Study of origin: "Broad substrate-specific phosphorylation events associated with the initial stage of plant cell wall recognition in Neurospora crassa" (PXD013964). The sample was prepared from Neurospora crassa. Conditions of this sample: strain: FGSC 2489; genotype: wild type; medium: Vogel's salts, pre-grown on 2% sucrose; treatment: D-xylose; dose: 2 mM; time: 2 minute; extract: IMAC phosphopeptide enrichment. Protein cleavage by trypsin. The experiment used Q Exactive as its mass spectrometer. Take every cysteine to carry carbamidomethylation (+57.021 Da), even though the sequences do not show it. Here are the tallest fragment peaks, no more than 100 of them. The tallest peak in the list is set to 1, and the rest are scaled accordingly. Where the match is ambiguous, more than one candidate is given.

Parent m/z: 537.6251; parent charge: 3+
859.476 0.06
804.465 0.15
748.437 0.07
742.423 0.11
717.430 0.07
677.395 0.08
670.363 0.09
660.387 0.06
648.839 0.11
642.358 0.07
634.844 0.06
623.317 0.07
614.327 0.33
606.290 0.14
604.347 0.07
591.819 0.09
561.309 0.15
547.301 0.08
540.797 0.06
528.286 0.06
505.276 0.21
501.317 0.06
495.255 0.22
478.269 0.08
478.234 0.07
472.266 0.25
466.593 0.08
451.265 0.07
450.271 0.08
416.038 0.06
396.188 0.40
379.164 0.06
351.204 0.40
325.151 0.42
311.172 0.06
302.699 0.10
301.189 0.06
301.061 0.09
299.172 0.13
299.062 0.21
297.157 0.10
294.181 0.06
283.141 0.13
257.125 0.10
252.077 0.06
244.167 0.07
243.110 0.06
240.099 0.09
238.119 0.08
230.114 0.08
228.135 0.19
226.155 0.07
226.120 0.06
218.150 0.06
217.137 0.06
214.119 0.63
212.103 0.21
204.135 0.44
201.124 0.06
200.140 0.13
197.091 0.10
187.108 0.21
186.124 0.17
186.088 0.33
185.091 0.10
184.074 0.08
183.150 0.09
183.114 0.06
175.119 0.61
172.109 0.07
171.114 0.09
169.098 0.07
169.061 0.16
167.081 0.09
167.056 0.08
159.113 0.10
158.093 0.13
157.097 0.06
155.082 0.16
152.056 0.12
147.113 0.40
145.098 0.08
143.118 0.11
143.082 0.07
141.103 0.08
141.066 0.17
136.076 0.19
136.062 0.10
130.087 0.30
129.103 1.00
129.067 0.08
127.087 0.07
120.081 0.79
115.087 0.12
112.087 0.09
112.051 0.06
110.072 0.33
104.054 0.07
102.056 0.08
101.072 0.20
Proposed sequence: ANAASVQNIKPQVDR (prob. 90%)
Modifications: none
Molecular formula: C67H115N23O23
Calculated monoisotopic mass: 1609.8536 Da
Mass error: -0.1 ppm
Cleavages seen: 6 of 14
Protein match: Adenosylhomocysteinase (cys-18, V5INR2)
Protein positions: 316-330
Species: Neurospora crassa
Measured neutral mass: 1609.853 Da
Peaks accounted for:
175.119: y(1)
186.088: b(2)
614.327: y(5)
101.072: immonium Q
169.061: b(2)-NH3
158.093: a(2)
742.423: y(6)
257.125: b(3)
112.087: immonium R-NH3
240.099: b(3)-NH3
642.358: y(11)(2+)
540.797: y(9)-NH3(2+)